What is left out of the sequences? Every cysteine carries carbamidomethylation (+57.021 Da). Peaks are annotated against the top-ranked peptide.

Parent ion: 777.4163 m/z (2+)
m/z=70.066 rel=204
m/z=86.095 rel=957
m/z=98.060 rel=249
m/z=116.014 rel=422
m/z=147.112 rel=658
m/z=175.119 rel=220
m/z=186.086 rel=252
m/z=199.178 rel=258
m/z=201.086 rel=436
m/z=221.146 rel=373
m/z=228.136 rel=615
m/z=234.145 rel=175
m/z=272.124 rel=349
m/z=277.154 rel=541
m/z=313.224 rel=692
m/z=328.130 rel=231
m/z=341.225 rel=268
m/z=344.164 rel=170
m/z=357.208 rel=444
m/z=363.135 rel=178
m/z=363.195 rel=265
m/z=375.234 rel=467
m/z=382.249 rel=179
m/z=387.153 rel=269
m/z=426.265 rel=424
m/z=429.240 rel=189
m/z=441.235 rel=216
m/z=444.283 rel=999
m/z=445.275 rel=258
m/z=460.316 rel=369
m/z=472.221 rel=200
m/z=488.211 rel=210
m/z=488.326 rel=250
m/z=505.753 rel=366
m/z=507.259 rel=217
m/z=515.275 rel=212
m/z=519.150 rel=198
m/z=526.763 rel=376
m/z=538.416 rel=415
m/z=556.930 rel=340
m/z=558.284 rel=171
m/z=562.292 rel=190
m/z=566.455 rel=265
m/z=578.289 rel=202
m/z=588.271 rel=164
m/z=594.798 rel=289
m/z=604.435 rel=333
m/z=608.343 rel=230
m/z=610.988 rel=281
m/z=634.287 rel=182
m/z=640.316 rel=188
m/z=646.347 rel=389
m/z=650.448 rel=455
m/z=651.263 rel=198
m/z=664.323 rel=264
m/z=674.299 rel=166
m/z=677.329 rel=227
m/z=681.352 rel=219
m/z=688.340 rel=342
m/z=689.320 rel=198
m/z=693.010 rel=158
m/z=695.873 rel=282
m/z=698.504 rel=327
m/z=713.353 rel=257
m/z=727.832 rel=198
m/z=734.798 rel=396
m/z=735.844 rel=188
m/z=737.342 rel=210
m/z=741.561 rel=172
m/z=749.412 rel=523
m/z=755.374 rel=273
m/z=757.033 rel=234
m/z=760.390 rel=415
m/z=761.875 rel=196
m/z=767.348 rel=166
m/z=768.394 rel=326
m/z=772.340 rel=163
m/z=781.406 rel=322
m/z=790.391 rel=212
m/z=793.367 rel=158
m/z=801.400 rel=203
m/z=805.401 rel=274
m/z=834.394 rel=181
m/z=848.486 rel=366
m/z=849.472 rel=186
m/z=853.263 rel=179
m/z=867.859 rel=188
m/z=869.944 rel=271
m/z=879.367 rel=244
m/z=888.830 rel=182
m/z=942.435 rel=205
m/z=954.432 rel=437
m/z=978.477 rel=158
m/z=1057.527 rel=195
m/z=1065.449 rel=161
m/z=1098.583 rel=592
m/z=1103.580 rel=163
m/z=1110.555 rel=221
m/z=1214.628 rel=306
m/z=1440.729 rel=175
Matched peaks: 70.066 = imm(P), 86.095 = imm(L/I), 147.112 = y(1), 228.136 = b(3), 234.145 = y(2), 313.224 = a(4), 341.225 = b(4), 426.265 = y(4)-H2O, 444.283 = y(4), 688.340 = b(7)-H2O, 749.412 = y(7), 768.394 = precursor-H2O++, 805.401 = b(8), 848.486 = y(8), 1098.583 = y(10), 1110.555 = b(11), 1440.729 = y(14)
Top candidate: LGGLDSYVTGFPISK
Confidence: almost certain
Modified residues: none
Elemental formula: C72H112N16O22
Calculated monoisotopic mass: 1552.8137 Da
Precursor mass error: +2.8 ppm
Share of listed intensity explained: 27%
Bond coverage: 9 of 14
Neutral mass: 1552.818 Da
Order not fixed by the main ion series: S6-Y7, T9-F11, P12-I13

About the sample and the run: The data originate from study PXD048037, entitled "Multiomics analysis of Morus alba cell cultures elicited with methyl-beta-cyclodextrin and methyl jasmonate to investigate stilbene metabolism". Sample: Morus alba. Sample details: material: suspension culture cells; extract: total protein, phenol extraction, tryptic digest; time: 72 h. Peptides were produced with trypsin as the protease. Data were collected with CID fragmentation on 6550 iFunnel Q-TOF LC/MS.